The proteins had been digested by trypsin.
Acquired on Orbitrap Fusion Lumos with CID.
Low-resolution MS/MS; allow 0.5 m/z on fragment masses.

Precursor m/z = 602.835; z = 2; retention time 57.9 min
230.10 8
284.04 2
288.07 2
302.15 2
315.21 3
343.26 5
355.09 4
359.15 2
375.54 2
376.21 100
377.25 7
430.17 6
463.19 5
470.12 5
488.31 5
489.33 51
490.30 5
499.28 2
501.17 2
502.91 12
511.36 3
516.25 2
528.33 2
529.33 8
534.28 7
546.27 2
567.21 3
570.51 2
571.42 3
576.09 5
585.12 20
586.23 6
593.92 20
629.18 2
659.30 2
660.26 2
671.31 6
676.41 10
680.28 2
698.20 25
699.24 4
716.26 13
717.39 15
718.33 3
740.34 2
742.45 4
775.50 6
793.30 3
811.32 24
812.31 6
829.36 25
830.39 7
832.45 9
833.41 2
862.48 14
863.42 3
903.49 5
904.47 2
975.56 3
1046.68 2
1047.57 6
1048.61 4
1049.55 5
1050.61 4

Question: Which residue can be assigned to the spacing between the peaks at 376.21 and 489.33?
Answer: For a gap of 113.12, the match is leucine or isoleucine (L/I), with residue mass 113.08.

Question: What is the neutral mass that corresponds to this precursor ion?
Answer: (m/z − 1.00728) × 2 = 1203.655 Da.

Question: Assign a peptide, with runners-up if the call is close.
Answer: EATADDLIK(+229.16) (0.99)

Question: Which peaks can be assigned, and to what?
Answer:
ion	m/z
y1	376.21
y2	489.33
b8	829.36
b7-H2O	698.20
b8-H2O	811.32
b6-H2O	585.12
precursor-H2O++	593.92
y4	717.39
b7	716.26
y7++	502.91
y5	832.45
y8-H2O++	529.33
y1 isotope	377.25
b8 isotope	830.39
b8-H2O isotope	812.31
b6-H2O isotope	586.23
y6	903.49
y2 isotope	490.30
b5-H2O	470.12
b7-H2O isotope	699.24
b4-H2O	355.09
y4 isotope	718.33
y5 isotope	833.41
b3-H2O	284.04
y6 isotope	904.47
b3	302.15